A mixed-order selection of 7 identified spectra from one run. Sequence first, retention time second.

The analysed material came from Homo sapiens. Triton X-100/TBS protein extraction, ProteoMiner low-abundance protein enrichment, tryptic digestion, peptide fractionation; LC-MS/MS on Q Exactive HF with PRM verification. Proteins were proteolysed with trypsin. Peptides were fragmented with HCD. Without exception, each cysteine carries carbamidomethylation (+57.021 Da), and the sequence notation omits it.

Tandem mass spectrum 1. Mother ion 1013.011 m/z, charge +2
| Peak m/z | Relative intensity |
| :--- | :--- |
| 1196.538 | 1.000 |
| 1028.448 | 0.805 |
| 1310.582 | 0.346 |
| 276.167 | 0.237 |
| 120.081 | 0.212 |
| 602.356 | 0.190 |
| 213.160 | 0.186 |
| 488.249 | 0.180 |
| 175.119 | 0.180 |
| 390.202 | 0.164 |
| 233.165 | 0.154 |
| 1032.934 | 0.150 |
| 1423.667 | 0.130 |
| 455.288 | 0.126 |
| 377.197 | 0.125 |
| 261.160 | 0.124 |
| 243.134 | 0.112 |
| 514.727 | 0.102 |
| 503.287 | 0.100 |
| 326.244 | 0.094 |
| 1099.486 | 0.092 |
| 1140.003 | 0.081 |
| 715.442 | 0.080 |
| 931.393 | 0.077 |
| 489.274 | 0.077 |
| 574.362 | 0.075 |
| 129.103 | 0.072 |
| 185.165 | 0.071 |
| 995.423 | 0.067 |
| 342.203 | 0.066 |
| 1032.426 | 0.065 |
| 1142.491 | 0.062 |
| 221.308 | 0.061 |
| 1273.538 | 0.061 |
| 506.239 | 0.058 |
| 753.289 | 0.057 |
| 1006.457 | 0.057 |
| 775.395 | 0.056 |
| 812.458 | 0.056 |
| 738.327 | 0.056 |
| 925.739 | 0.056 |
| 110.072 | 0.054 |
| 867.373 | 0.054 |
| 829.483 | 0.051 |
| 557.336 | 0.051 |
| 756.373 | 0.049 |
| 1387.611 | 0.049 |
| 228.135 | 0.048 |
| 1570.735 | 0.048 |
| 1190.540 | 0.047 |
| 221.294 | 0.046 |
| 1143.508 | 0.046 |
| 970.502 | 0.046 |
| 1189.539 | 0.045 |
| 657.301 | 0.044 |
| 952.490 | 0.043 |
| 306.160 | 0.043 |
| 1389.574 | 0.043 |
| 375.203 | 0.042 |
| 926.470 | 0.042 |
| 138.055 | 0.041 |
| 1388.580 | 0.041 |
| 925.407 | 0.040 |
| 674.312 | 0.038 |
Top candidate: LVLEFLNPAPPCGEPDTR
Probability: 99%
Peaks accounted for:
F immonium	120.081
y1	175.119
a2	185.165
b2	213.160
int LN	228.135
int FL-CO	233.165
int LE	243.134
int FL	261.160
y2	276.167
b3	326.244
int VLE	342.203
int FLN	375.203
int LEF	390.202
b4	455.288
y4	488.249
int VLEF	489.274
int LEFL	503.287
y9++	514.727
a5	574.362
b5	602.356
y6	674.312
b6	715.442
b7-NH3	812.458
b7	829.483
y8	931.393
y9	1028.448
y10	1099.486
y11	1196.538
y12	1310.582
y13	1423.667
y14	1570.735
Elution time: 82.4 minutes

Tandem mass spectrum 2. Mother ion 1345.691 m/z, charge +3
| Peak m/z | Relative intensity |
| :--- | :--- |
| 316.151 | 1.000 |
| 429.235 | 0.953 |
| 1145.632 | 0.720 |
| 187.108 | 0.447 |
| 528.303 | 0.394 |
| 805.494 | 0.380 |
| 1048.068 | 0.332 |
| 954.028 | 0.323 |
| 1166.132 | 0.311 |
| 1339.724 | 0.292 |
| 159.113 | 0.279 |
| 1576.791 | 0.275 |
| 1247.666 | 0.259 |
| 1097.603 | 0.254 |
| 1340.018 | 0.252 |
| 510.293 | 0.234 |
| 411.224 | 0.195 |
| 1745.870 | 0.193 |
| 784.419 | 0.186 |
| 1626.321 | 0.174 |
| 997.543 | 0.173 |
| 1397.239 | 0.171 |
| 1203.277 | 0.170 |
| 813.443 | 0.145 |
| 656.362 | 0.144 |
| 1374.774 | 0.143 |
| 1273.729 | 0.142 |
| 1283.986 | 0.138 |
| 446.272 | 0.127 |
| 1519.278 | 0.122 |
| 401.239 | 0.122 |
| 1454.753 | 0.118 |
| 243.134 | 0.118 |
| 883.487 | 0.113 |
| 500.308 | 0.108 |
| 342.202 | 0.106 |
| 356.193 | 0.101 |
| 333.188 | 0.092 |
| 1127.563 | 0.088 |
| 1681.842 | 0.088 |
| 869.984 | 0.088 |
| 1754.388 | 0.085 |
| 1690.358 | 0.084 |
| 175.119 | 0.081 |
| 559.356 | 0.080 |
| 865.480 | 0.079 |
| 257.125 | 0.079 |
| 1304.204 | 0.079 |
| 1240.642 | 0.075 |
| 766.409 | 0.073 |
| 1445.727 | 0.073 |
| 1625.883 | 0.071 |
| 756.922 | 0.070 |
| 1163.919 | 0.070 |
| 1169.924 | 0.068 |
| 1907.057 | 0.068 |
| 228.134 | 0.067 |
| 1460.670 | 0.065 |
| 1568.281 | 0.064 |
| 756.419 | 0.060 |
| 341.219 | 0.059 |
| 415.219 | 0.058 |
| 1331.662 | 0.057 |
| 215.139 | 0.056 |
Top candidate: SVELVQQVDEDDAIYHVTSPALGGHTKPQDFVILASR
Probability: 99%
Peaks accounted for:
a2	159.113
y1	175.119
b2	187.108
int EL-CO	215.139
int VQ	228.134
int EL	243.134
int QQ	257.125
b3	316.151
y3	333.188
int LVQ	341.219
int VEL	342.202
int VQQ	356.193
a4	401.239
b4-H2O	411.224
b4	429.235
y4	446.272
a5	500.308
b5-H2O	510.293
b5	528.303
y5	559.356
b6	656.362
y13++	756.419
y13++ isotope	756.922
b7-H2O	766.409
b7	784.419
y7	805.494
y15++	813.443
b8-H2O	865.480
y16++	869.984
b8	883.487
y18++	954.028
y19++	997.543
y20++	1048.068
y21++	1097.603
b10	1127.563
y10	1145.632
y22++	1166.132
y34+++	1240.642
y23++	1247.666
y11	1273.729
y24++	1304.204
y25++	1339.724
p-NH3+++	1340.018
y12	1374.774
y26++	1397.239
b27++	1445.727
y27++	1454.753
y28++	1519.278
y29-NH3++	1568.281
y29++	1576.791
y15	1625.883
y30++	1626.321
y31-NH3++	1681.842
y31++	1690.358
y32-NH3++	1745.870
y32++	1754.388
y18	1907.057
Elution time: 83.5 minutes

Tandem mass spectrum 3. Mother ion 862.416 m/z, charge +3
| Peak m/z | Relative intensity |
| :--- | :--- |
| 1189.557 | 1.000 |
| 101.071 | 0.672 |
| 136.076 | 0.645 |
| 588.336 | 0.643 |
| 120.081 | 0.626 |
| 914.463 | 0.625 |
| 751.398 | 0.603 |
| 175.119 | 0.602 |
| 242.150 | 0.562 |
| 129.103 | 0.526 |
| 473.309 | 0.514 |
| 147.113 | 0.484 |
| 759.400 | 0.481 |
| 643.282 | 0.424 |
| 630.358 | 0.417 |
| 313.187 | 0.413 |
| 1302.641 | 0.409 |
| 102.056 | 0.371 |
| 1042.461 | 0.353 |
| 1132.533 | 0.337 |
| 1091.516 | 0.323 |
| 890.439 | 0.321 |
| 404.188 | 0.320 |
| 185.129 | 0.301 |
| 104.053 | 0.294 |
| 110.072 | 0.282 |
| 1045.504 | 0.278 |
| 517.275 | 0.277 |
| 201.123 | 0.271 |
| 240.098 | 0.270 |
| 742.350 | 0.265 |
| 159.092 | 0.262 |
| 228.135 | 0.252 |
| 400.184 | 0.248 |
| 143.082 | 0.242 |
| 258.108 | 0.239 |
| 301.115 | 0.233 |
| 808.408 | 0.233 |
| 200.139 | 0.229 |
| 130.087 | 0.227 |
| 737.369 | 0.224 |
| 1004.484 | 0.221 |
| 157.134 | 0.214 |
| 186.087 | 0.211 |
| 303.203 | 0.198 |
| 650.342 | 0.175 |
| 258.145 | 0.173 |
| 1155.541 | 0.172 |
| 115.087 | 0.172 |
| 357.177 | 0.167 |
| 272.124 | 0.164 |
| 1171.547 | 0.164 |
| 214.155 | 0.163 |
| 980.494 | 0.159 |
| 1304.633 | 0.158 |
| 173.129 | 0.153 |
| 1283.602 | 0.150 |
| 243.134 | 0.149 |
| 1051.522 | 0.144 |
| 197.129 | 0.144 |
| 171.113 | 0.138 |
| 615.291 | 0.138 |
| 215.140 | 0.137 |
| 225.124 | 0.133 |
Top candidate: AAEQGWVDGQLQLGSMYYN(deam)GIGVK
Probability: 99%
Peaks accounted for:
Q immonium	101.071
E immonium	102.056
M immonium	104.053
a2	115.087
y1-H2O	129.103
y1-NH3	130.087
Y immonium	136.076
b2	143.082
y1	147.113
W immonium	159.092
int LG	171.113
int QG	186.087
int QL-CO	214.155
int GIG	228.135
int EQ-H2O	240.098
int QL	242.150
int EQ	258.108
int LGS	258.145
b3	272.124
int DGQ	301.115
y3	303.203
b4	400.184
y5	473.309
y6	588.336
a6	615.291
b6	643.282
b7	742.350
y7	751.398
y8	914.463
b10	1042.461
y9	1045.504
y10	1132.533
b11	1155.541
y11-H2O	1171.547
y11	1189.557
b12	1283.602
y12	1302.641
Elution time: 86.7 minutes

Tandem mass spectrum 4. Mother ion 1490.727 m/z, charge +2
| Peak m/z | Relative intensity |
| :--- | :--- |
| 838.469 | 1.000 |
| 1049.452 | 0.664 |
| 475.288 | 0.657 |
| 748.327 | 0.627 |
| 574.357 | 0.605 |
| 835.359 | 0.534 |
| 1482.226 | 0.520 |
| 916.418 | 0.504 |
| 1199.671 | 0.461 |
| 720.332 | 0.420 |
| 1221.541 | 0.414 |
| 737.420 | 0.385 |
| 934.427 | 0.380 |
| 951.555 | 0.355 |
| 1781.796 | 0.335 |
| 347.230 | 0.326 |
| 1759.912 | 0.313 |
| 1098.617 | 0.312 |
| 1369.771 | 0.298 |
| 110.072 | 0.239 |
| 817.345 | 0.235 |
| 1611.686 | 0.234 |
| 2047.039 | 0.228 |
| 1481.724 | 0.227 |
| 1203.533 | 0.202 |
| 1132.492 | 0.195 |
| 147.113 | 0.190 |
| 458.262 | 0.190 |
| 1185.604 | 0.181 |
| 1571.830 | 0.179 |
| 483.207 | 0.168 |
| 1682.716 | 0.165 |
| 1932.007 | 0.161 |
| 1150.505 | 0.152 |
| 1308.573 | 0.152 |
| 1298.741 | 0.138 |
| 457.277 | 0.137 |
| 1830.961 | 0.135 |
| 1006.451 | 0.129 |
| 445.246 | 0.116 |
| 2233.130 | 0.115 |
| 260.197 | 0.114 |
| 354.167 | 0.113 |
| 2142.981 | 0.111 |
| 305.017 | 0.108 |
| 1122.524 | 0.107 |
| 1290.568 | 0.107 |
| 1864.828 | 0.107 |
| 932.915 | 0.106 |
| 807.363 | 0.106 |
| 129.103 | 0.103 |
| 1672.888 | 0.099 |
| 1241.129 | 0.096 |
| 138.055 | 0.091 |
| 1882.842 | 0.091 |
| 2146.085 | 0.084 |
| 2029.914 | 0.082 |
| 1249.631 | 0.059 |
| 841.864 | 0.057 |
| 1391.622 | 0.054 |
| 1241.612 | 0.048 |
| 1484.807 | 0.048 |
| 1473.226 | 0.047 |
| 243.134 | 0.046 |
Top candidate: (pyro)-QELEQHSVDTASTSDAVTFITYVQSLK
Probability: 99%
Peaks accounted for:
H immonium	110.072
y1-H2O	129.103
y1	147.113
int EL	243.134
y2	260.197
y3	347.230
b3	354.167
y4-H2O	457.277
y4-NH3	458.262
y4	475.288
b4	483.207
y5	574.357
a6	720.332
y6	737.420
b6	748.327
a7	807.363
b7-H2O	817.345
b7	835.359
y7	838.469
b16++	841.864
b8-H2O	916.418
b18-H2O++	932.915
b8	934.427
y8	951.555
b19-H2O++	1006.451
b9	1049.452
y9	1098.617
b21++	1122.524
b10-H2O	1132.492
b10	1150.505
y22++	1185.604
y10	1199.671
b11-H2O	1203.533
b11	1221.541
y23-NH3++	1241.129
y23++	1249.631
b12-H2O	1290.568
y11	1298.741
b12	1308.573
y12	1369.771
b13-H2O	1391.622
p-H2O++	1481.724
p-NH3++	1482.226
y13	1484.807
y14	1571.830
b15	1611.686
y15	1672.888
b16	1682.716
y16	1759.912
b17	1781.796
y17	1830.961
b18-H2O	1864.828
b18	1882.842
y18	1932.007
b19	2029.914
y19	2047.039
b20	2142.981
y20	2146.085
y21	2233.130
Elution time: 102.1 minutes

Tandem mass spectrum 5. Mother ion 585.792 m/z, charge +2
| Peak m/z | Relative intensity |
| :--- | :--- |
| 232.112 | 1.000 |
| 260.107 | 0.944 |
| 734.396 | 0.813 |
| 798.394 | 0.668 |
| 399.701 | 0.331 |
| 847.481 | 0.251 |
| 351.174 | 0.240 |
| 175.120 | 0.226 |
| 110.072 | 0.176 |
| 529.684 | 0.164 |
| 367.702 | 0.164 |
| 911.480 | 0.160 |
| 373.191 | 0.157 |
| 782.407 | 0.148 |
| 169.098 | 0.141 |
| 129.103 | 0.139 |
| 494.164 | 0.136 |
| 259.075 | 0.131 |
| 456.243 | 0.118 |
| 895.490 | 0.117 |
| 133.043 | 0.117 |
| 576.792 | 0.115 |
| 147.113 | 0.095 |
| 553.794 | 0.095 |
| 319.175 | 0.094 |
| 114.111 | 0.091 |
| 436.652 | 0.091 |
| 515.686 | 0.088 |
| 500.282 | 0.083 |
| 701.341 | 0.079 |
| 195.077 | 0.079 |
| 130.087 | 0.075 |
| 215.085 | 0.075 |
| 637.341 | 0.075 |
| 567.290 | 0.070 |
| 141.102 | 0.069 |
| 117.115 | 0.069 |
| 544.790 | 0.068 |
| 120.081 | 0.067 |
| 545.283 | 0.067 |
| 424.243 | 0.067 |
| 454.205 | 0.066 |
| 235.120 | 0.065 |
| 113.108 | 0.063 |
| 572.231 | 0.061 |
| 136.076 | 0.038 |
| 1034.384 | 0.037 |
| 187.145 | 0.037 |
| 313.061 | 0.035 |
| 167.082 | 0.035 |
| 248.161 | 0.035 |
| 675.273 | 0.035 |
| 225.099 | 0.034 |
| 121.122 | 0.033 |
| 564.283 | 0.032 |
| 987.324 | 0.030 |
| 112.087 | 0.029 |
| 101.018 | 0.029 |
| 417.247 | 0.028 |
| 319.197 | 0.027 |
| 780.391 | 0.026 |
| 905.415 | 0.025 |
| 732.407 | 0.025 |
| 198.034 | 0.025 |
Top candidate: CVLPHM(ox)IER
Probability: 99%
Peaks accounted for:
H immonium	110.072
R-NH3 immonium	112.087
a1	133.043
y1	175.120
a2	232.112
int PH	235.120
b2	260.107
y5-CH4SO++	319.175
y5++	351.174
y6-CH4SO++	367.702
b3	373.191
y6++	399.701
y3	417.247
y7-CH4SO++	424.243
y7++	456.243
y4-CH4SO	500.282
p-CH4SO++	553.794
y4	564.283
p-H2O++	576.792
y5-CH4SO	637.341
y5	701.341
y6-CH4SO	734.396
y6-H2O	780.391
y6	798.394
y7-CH4SO	847.481
y7	911.480
Elution time: 34.5 minutes

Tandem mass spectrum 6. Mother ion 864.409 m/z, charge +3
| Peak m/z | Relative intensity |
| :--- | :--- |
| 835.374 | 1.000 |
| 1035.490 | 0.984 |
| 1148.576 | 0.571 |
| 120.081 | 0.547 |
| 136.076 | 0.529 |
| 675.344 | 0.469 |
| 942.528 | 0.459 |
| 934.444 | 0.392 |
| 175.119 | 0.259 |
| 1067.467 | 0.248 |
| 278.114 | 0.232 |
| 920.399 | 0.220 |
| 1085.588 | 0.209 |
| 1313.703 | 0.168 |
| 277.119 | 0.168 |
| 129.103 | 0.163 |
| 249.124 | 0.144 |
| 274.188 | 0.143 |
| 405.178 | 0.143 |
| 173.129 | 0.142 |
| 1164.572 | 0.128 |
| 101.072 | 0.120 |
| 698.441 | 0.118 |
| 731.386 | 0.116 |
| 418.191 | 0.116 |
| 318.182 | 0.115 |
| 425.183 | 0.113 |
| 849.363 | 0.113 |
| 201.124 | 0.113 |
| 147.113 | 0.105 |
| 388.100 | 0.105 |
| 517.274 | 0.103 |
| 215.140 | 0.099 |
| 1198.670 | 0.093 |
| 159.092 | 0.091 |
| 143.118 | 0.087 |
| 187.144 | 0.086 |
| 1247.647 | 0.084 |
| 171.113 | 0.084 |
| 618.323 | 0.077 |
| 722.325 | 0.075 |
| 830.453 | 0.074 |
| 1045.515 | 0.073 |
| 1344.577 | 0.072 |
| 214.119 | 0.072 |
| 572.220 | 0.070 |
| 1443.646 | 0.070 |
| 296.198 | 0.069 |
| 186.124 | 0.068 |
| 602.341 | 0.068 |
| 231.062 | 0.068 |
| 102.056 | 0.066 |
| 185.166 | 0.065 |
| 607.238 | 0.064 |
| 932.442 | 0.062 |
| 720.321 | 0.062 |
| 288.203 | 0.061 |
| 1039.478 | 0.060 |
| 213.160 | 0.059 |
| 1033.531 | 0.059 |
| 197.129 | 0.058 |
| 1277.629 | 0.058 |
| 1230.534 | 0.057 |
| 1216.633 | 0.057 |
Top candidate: FEQSDLEAFYNVITVCGTNEVR
Probability: 99%
Peaks accounted for:
Q immonium	101.072
E immonium	102.056
F immonium	120.081
Y immonium	136.076
int TV-CO	173.129
y1	175.119
int VI-CO	185.166
int NV-CO	186.124
int IT-CO	187.144
int IT-H2O	197.129
int TV	201.124
int VI	213.160
int NV	214.119
int IT	215.140
a2	249.124
y2	274.188
b2	277.119
int YN	278.114
b3	405.178
y7++	418.191
int FYN	425.183
y4	517.274
b5	607.238
y5	618.323
y6	675.344
b6	720.321
y7	835.374
b7	849.363
b8	920.399
y8	934.444
y9	1035.490
a9	1039.478
b9	1067.467
y10	1148.576
b10	1230.534
y11	1247.647
b11	1344.577
b12	1443.646
Elution time: 99.3 minutes

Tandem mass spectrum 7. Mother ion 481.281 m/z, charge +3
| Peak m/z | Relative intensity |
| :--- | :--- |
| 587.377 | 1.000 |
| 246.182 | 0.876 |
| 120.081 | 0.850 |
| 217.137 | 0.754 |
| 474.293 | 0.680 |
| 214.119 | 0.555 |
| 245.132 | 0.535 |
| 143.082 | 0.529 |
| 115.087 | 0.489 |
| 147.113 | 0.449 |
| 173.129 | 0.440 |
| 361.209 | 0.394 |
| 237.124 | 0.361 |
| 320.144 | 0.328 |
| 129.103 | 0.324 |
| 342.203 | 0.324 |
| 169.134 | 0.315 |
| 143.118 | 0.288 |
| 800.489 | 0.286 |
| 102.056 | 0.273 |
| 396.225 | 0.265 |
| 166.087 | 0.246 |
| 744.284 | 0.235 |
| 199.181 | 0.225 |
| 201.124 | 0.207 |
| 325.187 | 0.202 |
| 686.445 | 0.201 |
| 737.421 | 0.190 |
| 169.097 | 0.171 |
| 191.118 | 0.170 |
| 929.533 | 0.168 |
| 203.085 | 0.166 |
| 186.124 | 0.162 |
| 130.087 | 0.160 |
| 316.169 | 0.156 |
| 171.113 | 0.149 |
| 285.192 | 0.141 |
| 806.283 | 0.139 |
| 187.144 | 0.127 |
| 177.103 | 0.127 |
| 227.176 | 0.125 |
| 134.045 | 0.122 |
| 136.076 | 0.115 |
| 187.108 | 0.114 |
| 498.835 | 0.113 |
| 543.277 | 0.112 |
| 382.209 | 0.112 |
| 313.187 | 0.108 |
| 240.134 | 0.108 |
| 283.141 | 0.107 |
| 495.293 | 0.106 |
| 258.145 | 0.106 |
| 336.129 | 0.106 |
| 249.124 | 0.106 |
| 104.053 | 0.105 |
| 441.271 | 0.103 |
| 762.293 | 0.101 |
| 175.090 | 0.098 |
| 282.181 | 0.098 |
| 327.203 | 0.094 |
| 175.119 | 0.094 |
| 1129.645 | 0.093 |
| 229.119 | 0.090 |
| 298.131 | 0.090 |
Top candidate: AAAVSLENVLLDVK
Probability: 99%
Peaks accounted for:
E immonium	102.056
a2	115.087
y1-H2O	129.103
y1-NH3	130.087
b2	143.082
int AV-CO	143.118
y1	147.113
int VS-H2O	169.097
int AV	171.113
int SL-CO	173.129
a3	186.124
int VS	187.108
int LL-CO	199.181
int SL	201.124
b3	214.119
int LL	227.176
int LD	229.119
int AVS-H2O	240.134
y2	246.182
int AVS	258.145
a4	285.192
b4	313.187
int NVL	327.203
int LLD	342.203
y3	361.209
b5-H2O	382.209
int VLLD	441.271
y4	474.293
b6-H2O	495.293
y5	587.377
y6	686.445
y7	800.489
y8	929.533
y10	1129.645
Elution time: 89.5 minutes